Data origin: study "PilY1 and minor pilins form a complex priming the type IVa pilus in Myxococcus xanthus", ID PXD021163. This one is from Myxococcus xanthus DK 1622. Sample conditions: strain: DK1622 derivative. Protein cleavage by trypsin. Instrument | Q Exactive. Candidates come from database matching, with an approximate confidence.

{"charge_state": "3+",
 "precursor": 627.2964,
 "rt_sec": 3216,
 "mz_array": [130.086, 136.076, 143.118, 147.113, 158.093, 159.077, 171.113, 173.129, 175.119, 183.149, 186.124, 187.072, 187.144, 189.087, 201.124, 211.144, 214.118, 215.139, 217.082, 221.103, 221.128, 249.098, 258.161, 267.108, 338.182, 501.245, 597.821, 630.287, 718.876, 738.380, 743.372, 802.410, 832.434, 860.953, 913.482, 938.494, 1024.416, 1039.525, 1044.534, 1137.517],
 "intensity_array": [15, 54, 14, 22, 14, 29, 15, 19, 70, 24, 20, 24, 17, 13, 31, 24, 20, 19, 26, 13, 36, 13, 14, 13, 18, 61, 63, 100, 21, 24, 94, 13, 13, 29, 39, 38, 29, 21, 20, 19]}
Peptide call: GEGKEYDSTGLLEYYR
Chance of being right: 0.99
Other contenders: -
Monoisotopic mass: 1878.8636 Da | Explained intensity: 53% | Backbone bonds with an ion: 8 of 15 | Source protein: Enolase (eno, Q1D401) | Position in protein: 260-275 | Observed mass: 1878.867 Da
Interpreted peaks: 175.119 (y1) | 338.182 (y2) | 501.245 (y3) | 630.287 (y4) | 743.372 (y5) | 913.482 (y7) | 187.072 (b2) | 1024.416 (b10) | 1137.517 (b11) | 158.093 (y1-NH3) | 159.077 (a2) | 143.118 (int GL-CO) | 171.113 (int GL) | 186.124 (int GK) | 189.087 (int ST) | 136.076 (Y immonium)